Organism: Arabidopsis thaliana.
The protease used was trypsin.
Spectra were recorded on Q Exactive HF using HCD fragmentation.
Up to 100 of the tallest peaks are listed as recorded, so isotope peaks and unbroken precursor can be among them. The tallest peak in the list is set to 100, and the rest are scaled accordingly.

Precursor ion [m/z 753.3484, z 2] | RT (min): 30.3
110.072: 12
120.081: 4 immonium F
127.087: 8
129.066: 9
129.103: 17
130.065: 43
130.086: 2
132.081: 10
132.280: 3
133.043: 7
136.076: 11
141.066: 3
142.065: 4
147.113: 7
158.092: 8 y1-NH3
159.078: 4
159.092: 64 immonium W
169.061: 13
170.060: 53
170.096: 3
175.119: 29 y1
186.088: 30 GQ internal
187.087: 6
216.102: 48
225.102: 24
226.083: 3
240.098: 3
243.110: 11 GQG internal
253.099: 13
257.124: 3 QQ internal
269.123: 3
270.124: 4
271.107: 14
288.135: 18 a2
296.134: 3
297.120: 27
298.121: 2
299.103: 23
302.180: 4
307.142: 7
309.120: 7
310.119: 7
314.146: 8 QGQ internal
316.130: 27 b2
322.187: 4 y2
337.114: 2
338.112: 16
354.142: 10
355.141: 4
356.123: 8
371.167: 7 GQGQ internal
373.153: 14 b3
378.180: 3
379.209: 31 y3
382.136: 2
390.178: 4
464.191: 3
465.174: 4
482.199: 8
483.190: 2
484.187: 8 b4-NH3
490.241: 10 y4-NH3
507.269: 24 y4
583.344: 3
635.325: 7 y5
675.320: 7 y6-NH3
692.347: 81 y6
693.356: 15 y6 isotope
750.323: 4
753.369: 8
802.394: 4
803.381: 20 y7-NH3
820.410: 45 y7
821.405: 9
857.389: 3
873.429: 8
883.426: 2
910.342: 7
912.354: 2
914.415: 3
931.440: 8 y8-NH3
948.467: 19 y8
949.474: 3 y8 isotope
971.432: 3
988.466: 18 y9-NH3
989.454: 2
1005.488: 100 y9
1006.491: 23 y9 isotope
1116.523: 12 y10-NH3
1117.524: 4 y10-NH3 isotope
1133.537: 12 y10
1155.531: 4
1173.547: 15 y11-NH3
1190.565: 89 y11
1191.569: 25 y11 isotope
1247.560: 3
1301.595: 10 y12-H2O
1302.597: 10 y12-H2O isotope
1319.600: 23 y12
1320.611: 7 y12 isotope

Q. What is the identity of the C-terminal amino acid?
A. Residue: arginine (R).

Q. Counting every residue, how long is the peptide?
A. It contains 13 residues.

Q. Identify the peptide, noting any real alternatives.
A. WEGQGQQGQQGFR
Chance of being right: 99%

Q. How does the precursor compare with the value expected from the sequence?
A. A theoretical m/z of 753.3476 puts the error at +1.0 ppm.

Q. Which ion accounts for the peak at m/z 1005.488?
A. mz=1005.488; ion=y9; description=the last 9 residues (GQQGQQGFR), charge 1+

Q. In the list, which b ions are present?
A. b2 and b3.